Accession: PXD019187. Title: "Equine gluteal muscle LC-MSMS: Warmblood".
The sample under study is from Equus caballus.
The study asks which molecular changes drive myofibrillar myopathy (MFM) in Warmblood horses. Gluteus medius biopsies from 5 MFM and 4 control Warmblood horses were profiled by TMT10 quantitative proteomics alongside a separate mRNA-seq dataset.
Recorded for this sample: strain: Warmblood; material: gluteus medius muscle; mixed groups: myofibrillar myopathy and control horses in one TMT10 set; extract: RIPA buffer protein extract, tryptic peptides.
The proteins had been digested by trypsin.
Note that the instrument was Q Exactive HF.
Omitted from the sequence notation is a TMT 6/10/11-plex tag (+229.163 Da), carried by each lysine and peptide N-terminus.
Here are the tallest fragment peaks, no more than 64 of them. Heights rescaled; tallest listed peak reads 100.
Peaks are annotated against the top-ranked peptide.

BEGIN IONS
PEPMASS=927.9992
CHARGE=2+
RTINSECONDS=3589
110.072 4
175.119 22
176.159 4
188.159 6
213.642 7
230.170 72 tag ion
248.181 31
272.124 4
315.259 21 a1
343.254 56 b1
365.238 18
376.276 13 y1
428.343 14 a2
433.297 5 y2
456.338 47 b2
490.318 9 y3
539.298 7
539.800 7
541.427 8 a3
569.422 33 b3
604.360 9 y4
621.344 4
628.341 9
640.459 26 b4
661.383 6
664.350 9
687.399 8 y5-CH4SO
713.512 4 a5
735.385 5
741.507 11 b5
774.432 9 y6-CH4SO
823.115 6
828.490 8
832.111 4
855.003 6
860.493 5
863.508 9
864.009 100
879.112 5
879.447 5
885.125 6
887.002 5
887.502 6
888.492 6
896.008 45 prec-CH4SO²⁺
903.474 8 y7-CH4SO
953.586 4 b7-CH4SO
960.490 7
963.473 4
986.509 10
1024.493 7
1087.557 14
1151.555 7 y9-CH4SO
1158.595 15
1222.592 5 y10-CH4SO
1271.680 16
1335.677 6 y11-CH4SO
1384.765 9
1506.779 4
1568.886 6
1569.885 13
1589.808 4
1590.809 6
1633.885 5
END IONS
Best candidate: LILATM[+15.9949]ESM[+15.9949]NGGK (firm, 99%)
Chemical formula: C73[13C]8H141N17[15N]2O25S2; Explained intensity: 49%; Bonds covered: 9 of 12; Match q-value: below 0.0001; Protein's organism: Equus caballus